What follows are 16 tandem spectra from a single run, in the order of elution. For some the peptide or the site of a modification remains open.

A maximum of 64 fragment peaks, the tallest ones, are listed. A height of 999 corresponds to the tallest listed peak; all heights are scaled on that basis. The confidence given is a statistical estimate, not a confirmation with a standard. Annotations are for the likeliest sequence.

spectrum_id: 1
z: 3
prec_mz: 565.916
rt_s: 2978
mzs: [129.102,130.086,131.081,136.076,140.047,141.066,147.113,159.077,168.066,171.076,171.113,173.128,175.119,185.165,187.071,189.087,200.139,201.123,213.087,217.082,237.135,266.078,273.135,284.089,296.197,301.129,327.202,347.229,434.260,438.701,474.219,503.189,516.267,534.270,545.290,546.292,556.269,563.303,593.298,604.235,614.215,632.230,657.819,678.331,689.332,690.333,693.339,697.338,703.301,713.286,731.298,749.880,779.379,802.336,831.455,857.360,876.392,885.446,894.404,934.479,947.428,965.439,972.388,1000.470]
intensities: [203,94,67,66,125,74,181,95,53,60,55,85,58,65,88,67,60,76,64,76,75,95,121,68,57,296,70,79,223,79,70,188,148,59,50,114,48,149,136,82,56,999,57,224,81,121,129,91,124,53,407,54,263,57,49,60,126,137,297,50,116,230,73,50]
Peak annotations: -
Top hit: unknown

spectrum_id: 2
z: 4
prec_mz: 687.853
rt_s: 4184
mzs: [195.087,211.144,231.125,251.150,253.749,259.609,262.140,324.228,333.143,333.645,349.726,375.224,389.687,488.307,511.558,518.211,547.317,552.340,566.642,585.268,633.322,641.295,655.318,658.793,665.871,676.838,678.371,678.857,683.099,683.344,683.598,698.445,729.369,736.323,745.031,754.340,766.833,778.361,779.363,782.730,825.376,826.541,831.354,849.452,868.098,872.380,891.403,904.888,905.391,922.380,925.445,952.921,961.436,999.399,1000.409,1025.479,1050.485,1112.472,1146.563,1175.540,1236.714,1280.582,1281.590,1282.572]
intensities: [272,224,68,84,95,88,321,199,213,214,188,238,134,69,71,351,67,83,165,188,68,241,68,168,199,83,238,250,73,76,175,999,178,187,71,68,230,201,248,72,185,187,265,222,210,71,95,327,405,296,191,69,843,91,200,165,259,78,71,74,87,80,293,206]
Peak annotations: 262.14 -> y2 +DK, 375.22 -> y3 +I, 488.31 -> y4 +I, 698.45 -> y6 +PI, 349.73 -> y6^2+, 826.54 -> y7 +K, 849.45 -> y14^2+, 566.64 -> y14^3+, 736.32 -> b6, 922.38 -> b8 +GE, 1050.49 -> b9 +K, 658.79 -> b11^2+ +HE, 766.83 -> b13^2+ +TD, 511.56 -> b13^3+, 831.35 -> b14^2+ +E, 904.89 -> b15^2+ +F, 961.44 -> b16^2+ +L, 641.30 -> b16^3+, 1025.48 -> b17^2+ +K, 585.27 -> b10-H2O^2+, 952.92 -> b16-NH3^2+, 683.10 -> p-H2O^4+, 683.34 -> p-NH3^4+, 211.14 -> internal PI, 324.23 -> internal PII, 552.34 -> internal PIIID, 683.60 -> p-NH3^4+ isotope, 905.39 -> b15^2+ isotope
Top hit: SRYEAEGEKHETDEFLKPIIIDK with an M+1 precursor (0.99)
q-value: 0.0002

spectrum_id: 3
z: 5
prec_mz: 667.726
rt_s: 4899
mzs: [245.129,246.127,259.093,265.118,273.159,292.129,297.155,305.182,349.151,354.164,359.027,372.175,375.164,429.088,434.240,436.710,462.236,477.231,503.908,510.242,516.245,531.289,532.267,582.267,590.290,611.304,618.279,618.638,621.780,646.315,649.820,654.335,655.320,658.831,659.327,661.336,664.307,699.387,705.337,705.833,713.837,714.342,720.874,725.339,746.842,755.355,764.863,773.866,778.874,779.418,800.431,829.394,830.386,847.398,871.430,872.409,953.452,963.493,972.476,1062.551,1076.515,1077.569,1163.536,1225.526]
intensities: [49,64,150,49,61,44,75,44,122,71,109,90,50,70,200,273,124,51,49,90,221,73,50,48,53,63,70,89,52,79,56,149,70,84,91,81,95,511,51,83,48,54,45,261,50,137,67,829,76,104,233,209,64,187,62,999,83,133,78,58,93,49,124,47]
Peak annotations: 305.18 -> y3 +ASK, 477.23 -> y5 +GD, 725.34 -> y14^2+, 773.87 -> y15^2+ +P, 516.25 -> y15^3+, 847.40 -> y16^2+ +F, 654.34 -> b6, 953.45 -> b9 +PDS, 664.31 -> b12^2+ +PYN, 713.84 -> b13^2+ +V, 764.86 -> y15-H2O^2+, 755.36 -> b14-H2O^2+, 375.16 -> internal PYN, 714.34 -> b13^2+ isotope
Top hit: FAGQHIPDSPYNVTIFPPSGHLQHSEGDASK with an M+1 precursor (0.90)
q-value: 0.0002
Protein's organism: Nematostella vectensis

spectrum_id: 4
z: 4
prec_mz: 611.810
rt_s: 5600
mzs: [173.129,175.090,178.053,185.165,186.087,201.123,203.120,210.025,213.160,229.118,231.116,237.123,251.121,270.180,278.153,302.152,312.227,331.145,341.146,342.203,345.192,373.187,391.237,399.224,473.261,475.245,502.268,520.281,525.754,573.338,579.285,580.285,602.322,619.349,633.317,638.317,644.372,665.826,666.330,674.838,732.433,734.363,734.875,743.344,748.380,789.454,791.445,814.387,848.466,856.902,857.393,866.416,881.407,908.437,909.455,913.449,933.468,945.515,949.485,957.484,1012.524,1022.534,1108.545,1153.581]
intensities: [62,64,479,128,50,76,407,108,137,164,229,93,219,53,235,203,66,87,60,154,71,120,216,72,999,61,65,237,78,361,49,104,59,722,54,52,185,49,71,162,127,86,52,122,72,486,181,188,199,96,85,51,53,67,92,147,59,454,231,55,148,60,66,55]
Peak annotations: 278.15 -> y2 +MK, 391.24 -> y3 +I, 520.28 -> y4 +E, 619.35 -> y5 +V, 732.43 -> y6 +I, 789.45 -> y7 +G, 949.49 -> y8 +C[Carbamidomethyl], 475.25 -> y8^2+, 1153.58 -> y10 +GF, 231.12 -> b2 +VM, 302.15 -> b3 +A, 866.42 -> b8, 525.75 -> b10^2+ +PS, 674.84 -> b13^2+ +IQG, 748.38 -> b14^2+ +F, 856.90 -> b16^2+ +C[Carbamidomethyl]G, 913.45 -> b17^2+ +I, 502.27 -> y4-H2O, 602.32 -> y5-NH3, 734.36 -> b7-NH3, 665.83 -> b13-H2O^2+, 666.33 -> b13-NH3^2+, 203.12 -> a2, 173.13 -> internal SI-CO, 185.17 -> internal IV-CO, 186.09 -> internal QG, 201.12 -> internal SI, 213.16 -> internal IV, 229.12 -> internal VE, 270.18 -> internal GIV, 331.15 -> internal C[Carbamidomethyl]GI, 342.20 -> internal IVE, 399.22 -> internal GIVE
Top hit: VMAPHSKDPSIQGFC[Carbamidomethyl]GIVEIMK (0.99)
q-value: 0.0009
Protein's organism: Nematostella vectensis

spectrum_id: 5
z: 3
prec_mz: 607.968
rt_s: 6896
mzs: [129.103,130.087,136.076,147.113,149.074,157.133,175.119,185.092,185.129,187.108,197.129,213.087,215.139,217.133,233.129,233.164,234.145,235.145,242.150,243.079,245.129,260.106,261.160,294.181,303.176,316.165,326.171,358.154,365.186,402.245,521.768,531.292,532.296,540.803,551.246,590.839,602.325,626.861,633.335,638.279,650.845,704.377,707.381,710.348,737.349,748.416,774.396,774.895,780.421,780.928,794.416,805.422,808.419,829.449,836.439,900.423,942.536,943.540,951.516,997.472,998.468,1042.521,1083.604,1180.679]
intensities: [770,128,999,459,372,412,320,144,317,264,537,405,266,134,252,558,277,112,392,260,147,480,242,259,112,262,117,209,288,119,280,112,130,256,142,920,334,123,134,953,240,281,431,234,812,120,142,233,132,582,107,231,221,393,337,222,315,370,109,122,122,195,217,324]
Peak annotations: 147.11 -> y1 +K, 234.15 -> y2 +S, 365.19 -> y3 +M, 551.25 -> y5 +AD, 638.28 -> y6 +S, 737.35 -> y7 +V, 900.42 -> y8 +Y, 997.47 -> y9 +P, 185.13 -> b2 +AL, 129.10 -> y1-H2O, 130.09 -> y1-NH3, 805.42 -> b7-H2O, 157.13 -> a2, 136.08 -> immonium Y, 998.47 -> y9 isotope
Top hit: ALIQYFSPYVSADMSK with an M+2 precursor (0.85)
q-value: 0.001
Protein's organism: Nematostella vectensis

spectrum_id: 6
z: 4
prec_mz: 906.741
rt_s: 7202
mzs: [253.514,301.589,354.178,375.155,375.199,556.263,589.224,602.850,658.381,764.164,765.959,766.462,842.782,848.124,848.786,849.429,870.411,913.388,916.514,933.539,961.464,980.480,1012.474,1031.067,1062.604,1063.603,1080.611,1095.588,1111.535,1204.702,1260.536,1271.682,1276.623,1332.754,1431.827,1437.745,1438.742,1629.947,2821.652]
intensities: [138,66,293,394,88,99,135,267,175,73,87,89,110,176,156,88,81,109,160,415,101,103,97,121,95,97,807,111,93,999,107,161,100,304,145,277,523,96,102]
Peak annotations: 1204.70 -> y10, 602.85 -> y10^2+, 1332.75 -> y11 +Q, 1431.83 -> y12 +V, 765.96 -> y13^2+ +V, 1629.95 -> y14 +V, 916.51 -> y16^2+ +SD, 1271.68 -> y22^2+, 848.12 -> y22^3+, 933.54 -> b8, 1080.61 -> b9 +F, 658.38 -> y11-NH3^2+, 1062.60 -> b9-H2O, 1063.60 -> b9-NH3, 354.18 -> internal PQQ, 766.46 -> y13^2+ isotope
Top hit: KLIQTYSVFPQQEDISDVVVQPYNSILTLKR with an M+2 precursor (0.75) / KLIQTYSVFPQQ[Deamidated]EDISDVVVQPYNSILTLKR with an M+1 precursor (0.05) / KLIQTYSVFPQ[Deamidated]QEDISDVVVQPYNSILTLKR with an M+1 precursor (0.05)
Either deamidation, or the instrument picked a heavier isotope.
Protein's organism: Nematostella vectensis

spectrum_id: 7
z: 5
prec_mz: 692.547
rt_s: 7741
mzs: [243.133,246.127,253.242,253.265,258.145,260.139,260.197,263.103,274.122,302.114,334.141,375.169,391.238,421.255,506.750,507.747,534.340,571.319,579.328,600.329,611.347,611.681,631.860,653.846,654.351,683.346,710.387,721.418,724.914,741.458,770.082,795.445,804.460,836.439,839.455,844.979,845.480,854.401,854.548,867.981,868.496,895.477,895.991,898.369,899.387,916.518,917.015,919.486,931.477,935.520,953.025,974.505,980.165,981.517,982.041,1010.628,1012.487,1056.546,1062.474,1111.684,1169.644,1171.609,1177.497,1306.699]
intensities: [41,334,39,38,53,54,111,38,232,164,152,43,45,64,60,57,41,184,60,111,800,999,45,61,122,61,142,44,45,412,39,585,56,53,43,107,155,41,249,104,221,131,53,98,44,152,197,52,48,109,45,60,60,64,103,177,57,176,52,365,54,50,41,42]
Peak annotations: 260.20 -> y2 +IK, 391.24 -> y3 +M, 804.46 -> y7, 919.49 -> y8 +D, 1056.55 -> y9 +H, 1169.64 -> y10 +I, 1306.70 -> y11 +H, 653.85 -> y11^2+, 710.39 -> y12^2+ +L, 795.45 -> y14^2+ +GI, 844.98 -> y15^2+ +V, 953.03 -> y17^2+ +DT, 981.52 -> y18^2+ +G, 334.14 -> b3 +AFD, 654.35 -> y11^2+ isotope, 845.48 -> y15^2+ isotope
Top hit: AFDWFLEHAYNTGDTVGILHIHDLSNVMIK with an M+2 precursor (0.80) / AFDWFLEHAYN[Deamidated]TGDTVGILHIHDLSNVMIK with an M+1 precursor (0.10)
Either deamidation, or the instrument picked a heavier isotope.
Protein's organism: Nematostella vectensis

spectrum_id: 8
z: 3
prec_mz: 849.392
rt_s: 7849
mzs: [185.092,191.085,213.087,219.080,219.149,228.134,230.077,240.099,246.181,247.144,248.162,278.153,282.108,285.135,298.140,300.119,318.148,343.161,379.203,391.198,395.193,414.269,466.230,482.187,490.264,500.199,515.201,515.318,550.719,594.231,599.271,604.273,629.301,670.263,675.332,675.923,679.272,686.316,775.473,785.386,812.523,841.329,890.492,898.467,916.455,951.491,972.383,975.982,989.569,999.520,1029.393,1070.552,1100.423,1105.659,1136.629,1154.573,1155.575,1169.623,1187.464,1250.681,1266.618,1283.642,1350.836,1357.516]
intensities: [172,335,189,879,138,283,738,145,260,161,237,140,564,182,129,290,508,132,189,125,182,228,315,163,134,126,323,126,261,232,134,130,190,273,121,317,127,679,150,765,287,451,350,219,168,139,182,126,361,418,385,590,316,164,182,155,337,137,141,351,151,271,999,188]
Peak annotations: 248.16 -> y2 +TK, 379.20 -> y3 +M, 466.23 -> y4 +S, 629.30 -> y5 +Y, 686.32 -> y6 +G, 785.39 -> y7 +V, 898.47 -> y8 +I, 999.52 -> y9 +T, 1070.55 -> y10 +A, 1169.62 -> y11 +V, 285.14 -> b2 +HF, 841.33 -> b6, 972.38 -> b7 +M, 1029.39 -> b8 +G, 515.20 -> b8^2+, 1100.42 -> b9 +A, 550.72 -> b9^2+, 1187.46 -> b10 +S, 594.23 -> b10^2+, 1357.52 -> b12-H2O, 679.27 -> b12-H2O^2+
Top hit: HFMFYDMGASSTVATIVGYSMTK with an M+2 precursor (0.99)
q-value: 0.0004
Protein's organism: Nematostella vectensis

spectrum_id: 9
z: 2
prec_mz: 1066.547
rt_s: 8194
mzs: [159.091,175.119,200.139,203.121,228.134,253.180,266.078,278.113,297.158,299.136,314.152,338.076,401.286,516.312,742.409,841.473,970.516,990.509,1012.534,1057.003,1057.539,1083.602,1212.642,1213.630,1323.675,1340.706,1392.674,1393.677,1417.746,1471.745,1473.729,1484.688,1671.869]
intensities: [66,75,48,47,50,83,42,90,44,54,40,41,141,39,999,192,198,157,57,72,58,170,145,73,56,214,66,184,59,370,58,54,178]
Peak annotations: 175.12 -> y1 +R, 401.29 -> y3 +LI, 516.31 -> y4 +D, 742.41 -> y6 +PE, 841.47 -> y7 +V, 970.52 -> y8 +E, 1083.60 -> y9 +L, 1212.64 -> y10 +E, 1340.71 -> y11 +Q, 1471.75 -> y12 +M, 1671.87 -> y14 +SI, 1323.68 -> y11-NH3, 314.15 -> b3-H2O, 203.12 -> a2, 1057.54 -> p-NH3^2+
Top hit: VMTQSIMQELEVPEDLIR with an M+1 precursor (0.99)
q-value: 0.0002
Protein's organism: Nematostella vectensis

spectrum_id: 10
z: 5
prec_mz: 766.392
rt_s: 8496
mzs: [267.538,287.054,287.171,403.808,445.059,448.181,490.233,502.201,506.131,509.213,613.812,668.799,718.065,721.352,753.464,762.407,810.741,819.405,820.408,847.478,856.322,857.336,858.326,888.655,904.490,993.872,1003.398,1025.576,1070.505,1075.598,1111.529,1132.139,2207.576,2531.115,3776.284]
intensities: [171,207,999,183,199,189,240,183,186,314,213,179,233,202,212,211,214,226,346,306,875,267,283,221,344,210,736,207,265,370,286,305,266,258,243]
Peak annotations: 1075.60 -> y19^2+, 1132.14 -> y20^2+ +L, 509.21 -> b5, 856.32 -> b8 +MTD, 1003.40 -> b9 +F, 502.20 -> b9^2+, 448.18 -> internal EGNF
Top hit: HGDAQMTDFIEGNFLTEQVEAIKELAGHLTNLKR with an M+2 precursor (0.55)

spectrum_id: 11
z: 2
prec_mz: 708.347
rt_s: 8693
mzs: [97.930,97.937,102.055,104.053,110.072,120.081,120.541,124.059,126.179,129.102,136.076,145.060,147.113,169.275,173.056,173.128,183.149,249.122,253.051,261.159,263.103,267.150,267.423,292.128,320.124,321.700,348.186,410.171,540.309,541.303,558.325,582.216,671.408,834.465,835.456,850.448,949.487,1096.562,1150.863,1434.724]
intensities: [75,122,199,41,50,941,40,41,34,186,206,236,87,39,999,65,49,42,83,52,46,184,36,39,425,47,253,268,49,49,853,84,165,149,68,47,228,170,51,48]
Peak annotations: 147.11 -> y1 +K, 261.16 -> y2 +N, 348.19 -> y3 +S, 558.33 -> y5 +PL, 671.41 -> y6 +L, 834.47 -> y7 +Y, 949.49 -> y8 +D, 1096.56 -> y9 +F, 173.06 -> b1 +[Carbamyl]-E, 320.12 -> b2 +F, 582.22 -> b4 +FD, 129.10 -> y1-H2O, 540.31 -> y5-H2O, 541.30 -> y5-NH3, 145.06 -> a1, 292.13 -> a2, 263.10 -> internal FD, 410.17 -> internal FFD, 102.06 -> immonium E, 120.08 -> immonium F, 136.08 -> immonium Y
Top hit: [Carbamyl]-EFFDYLPLSNK (0.90)
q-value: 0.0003
Protein's organism: Nematostella vectensis

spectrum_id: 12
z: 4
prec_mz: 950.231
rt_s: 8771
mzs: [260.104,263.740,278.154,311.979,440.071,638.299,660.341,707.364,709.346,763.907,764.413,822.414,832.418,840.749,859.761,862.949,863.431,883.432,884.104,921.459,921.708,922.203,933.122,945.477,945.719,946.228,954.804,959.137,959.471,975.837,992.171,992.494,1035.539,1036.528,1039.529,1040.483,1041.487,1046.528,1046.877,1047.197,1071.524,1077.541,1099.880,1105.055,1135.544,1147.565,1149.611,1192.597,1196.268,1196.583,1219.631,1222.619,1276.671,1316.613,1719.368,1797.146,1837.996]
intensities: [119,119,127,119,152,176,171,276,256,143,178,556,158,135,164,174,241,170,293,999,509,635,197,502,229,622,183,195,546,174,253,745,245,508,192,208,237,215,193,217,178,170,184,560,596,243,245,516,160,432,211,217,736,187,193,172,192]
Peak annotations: 278.15 -> y2 +MK, 638.30 -> y5 +C[Carbamidomethyl]SL, 709.35 -> y6 +A, 822.41 -> y7 +I, 1035.54 -> y9 +NV, 1219.63 -> y11 +AL, 1276.67 -> y12 +G, 707.36 -> y13^2+ +H, 763.91 -> y14^2+ +L, 1036.53 -> y19^2+, 1105.06 -> y20^2+ +H, 884.10 -> y25^3+, 933.12 -> y26^3+ +F, 975.84 -> y27^3+ +K, 1046.53 -> y29^3+ +PN[Deamidated], 1196.27 -> y33^3+, 921.71 -> y34^4+ +P, 660.34 -> b6, 1147.57 -> b10, 863.43 -> b16^2+, 1071.52 -> b20^2+, 1192.60 -> b22^2+ +EL, 921.46 -> b26^3+, 959.47 -> b27^3+ +N, 992.49 -> b28^3+ +V, 1316.61 -> b12-NH3, 945.48 -> p-H2O^4+, 945.72 -> p-NH3^4+, 764.41 -> y14^2+ isotope
Top hit: LPFTSNPN[Deamidated]KFEGLAAHDAMVELHGALNVIAC[Carbamidomethyl]SLMK with an M+1 precursor (0.55) / LPFTSNPNKFEGLAAHDAMVELHGALNVIAC[Carbamidomethyl]SLMK with an M+2 precursor (0.15) / LPFTSN[Deamidated]PNKFEGLAAHDAMVELHGALNVIAC[Carbamidomethyl]SLMK with an M+1 precursor (0.15)
Either deamidation, or the instrument picked a heavier isotope.

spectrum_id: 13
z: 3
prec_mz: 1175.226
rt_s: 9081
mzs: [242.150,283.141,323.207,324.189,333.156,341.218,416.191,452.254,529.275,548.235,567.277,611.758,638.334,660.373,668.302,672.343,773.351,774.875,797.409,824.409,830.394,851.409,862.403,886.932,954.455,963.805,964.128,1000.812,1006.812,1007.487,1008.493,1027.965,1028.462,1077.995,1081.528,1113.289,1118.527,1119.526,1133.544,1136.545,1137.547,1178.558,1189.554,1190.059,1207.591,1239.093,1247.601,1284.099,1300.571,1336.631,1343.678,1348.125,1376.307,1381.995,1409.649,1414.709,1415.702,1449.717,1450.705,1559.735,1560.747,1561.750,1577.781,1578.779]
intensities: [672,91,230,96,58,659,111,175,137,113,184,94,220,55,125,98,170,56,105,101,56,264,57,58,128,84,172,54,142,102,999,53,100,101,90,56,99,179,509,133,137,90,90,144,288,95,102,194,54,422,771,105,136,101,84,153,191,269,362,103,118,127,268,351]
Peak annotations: 851.41 -> y7, 1133.54 -> y10 +PAN, 567.28 -> y10^2+, 1343.68 -> y12 +PL, 672.34 -> y12^2+, 1414.71 -> y13 +A, 1136.55 -> y30^3+, 333.16 -> b3 +NAF, 660.37 -> b6 +TII, 1300.57 -> b11, 886.93 -> y16-NH3^2+, 416.19 -> b4-H2O, 529.28 -> b5-H2O, 283.14 -> internal PAN, 548.24 -> internal PYATD, 1415.70 -> y13 isotope
Top hit: NAFTIIAMC[Carbamidomethyl]DYPYATDFLAPLPANPVNYAC[Carbamidomethyl]K with an M+2 precursor (0.60)

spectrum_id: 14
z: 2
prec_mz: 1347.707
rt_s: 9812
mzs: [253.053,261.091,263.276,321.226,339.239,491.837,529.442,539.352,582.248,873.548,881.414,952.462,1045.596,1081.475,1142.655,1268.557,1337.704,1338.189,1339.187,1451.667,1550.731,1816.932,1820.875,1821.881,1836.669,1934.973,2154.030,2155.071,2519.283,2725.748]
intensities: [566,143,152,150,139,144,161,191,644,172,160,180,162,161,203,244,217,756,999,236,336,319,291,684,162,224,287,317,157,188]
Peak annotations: 582.25 -> y4, 881.41 -> y7 +LAD, 1081.48 -> y9 +EA, 1451.67 -> y12 +ALW, 1550.73 -> y13 +V, 1820.88 -> y16 +GNV, 2154.03 -> y19 +GYL, 339.24 -> b3 +KPL, 539.35 -> b5 +SI, 1142.66 -> b11, 321.23 -> b3-H2O, 1337.70 -> p-H2O^2+, 1338.19 -> p-NH3^2+, 1821.88 -> y16 isotope
Top hit: KPLSIGYLGNVVALWEALADEYDR with an M+2 precursor (0.90)
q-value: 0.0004
Protein's organism: Nematostella vectensis

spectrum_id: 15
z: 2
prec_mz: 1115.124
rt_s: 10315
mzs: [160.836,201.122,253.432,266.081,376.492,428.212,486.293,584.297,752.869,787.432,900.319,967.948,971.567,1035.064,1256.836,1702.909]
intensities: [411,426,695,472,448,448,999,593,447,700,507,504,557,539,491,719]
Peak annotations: 486.29 -> y4, 787.43 -> y7 +GML, 971.57 -> y9 +LA, 584.30 -> b7
Top hit: AVVEGAGVTAFAAILAGMLPELK with an M+1 precursor (0.60)

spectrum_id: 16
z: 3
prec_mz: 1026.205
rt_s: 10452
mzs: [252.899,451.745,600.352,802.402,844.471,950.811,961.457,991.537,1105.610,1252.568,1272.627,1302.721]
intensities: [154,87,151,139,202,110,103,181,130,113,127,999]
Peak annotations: 600.35 -> y5, 844.47 -> y7 +MI, 991.54 -> y8 +F, 1302.72 -> y11 +PTL
Top hit: DLDSGSNGLIGFQLENIPTLFMINPLTR with an M+1 precursor (0.50) / DLDSGSN[Deamidated]GLIGFQLENIPTLFMINPLTR (0.05)
Either deamidation, or the instrument picked a heavier isotope.

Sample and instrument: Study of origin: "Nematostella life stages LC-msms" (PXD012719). Organism(s): Nematostella vectensis. Enzyme used for proteolysis: trypsin. Fragmentation was carried out by HCD, with Q Exactive as the instrument.